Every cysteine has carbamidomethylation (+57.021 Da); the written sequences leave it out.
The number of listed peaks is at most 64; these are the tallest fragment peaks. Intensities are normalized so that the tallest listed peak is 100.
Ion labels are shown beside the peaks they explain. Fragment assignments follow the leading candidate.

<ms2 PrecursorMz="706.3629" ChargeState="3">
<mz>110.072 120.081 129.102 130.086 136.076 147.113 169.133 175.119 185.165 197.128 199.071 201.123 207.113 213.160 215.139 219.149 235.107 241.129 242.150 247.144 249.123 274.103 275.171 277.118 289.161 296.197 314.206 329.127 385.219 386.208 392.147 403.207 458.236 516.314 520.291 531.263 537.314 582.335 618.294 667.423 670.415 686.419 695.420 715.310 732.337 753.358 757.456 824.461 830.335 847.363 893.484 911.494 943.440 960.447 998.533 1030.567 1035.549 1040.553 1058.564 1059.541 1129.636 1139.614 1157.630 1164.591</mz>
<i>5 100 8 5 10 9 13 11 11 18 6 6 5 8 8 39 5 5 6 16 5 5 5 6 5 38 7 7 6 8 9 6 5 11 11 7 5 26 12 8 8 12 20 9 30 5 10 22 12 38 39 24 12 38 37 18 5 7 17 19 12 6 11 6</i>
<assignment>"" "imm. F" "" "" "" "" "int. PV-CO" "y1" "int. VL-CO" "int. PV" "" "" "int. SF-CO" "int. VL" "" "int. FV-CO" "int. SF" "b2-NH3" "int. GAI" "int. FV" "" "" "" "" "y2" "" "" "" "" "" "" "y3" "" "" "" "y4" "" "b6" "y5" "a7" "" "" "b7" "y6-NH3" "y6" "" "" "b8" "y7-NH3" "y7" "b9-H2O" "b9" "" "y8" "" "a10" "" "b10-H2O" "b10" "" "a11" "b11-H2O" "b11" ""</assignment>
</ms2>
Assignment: TRPVGAIESFVLDNSQNNR
How sure: near certain
PTMs: none
Calculated mass: 2116.0661 Da
Share of listed intensity explained: 67%
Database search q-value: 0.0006

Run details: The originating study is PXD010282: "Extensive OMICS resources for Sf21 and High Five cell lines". The study's record names Spodoptera frugiperda and Trichoplusia ni. Recorded for this sample: strain: Sf21; material: cells; extract: tryptic peptides, high pH reversed-phase prefractionated; method: MaxQuant Andromeda peak list, HCD FTMS. Digestion protease: trypsin. The peak lists were processed by MaxQuant, which moves fragments of known charge to their 1+ m/z.